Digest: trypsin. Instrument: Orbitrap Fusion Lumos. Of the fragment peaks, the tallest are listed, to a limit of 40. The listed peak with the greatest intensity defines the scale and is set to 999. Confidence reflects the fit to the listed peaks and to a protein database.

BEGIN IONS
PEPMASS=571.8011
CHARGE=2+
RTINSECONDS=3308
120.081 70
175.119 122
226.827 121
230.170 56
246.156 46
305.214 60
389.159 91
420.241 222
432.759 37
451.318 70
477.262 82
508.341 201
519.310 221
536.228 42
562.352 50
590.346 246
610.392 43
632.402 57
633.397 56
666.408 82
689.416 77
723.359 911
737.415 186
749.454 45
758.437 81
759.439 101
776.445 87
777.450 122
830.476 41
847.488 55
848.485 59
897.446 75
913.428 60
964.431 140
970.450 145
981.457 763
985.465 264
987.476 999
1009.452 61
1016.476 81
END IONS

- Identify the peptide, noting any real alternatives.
    [TMTpro]-DGLFC[Carbamidomethyl]AR - almost certain

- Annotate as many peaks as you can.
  {"y1": 175.119, "y2": 246.156, "y6": 723.359, "b1": 420.241, "b2": 477.262, "b3": 590.346, "b4": 737.415, "b5": 897.446, "y3-NH3": 389.159, "y4-NH3": 536.228, "a3": 562.352, "Imm-F": 120.081, "tag ion": 305.214}
Likely co-fragmented peptide: [TMTpro]-DVLGSAPTGTGK[TMTpro] (3+), giving y1 451.318, y2 508.341, b2 519.310, y4 666.408, b4 689.416, b5 776.445, b6 847.488